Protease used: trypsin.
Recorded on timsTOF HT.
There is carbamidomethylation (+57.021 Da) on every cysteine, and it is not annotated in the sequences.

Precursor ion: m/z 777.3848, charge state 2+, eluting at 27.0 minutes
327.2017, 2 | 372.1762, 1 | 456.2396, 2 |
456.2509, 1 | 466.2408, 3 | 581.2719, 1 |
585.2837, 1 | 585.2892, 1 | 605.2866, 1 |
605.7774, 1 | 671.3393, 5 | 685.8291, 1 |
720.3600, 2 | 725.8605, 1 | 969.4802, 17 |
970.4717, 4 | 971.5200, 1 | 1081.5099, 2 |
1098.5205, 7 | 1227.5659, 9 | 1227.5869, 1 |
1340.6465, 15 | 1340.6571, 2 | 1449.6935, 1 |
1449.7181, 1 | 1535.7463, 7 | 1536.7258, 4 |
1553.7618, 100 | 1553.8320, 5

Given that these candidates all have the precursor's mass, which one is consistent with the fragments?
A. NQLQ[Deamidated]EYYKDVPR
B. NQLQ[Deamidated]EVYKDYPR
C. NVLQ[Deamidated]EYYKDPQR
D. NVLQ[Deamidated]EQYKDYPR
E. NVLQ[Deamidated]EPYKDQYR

Option: E; peptide: NVLQ[Deamidated]EPYKDQYR.

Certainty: 99%
Assigned peaks: b_3 (327.2017) | int(LQ[Deamidated]E) (372.1762) | b_4 (456.2509) | y_3 (466.2408) | y_4 (581.2719) | b_5 (585.2892) | y_9-H2O++ (605.2866) | y_9-NH3++ (605.7774) | y_11++ (720.3600) | y_7 (969.4802) | y_8 (1098.5205) | y_9 (1227.5659) | y_10 (1340.6465) | p (1553.7618)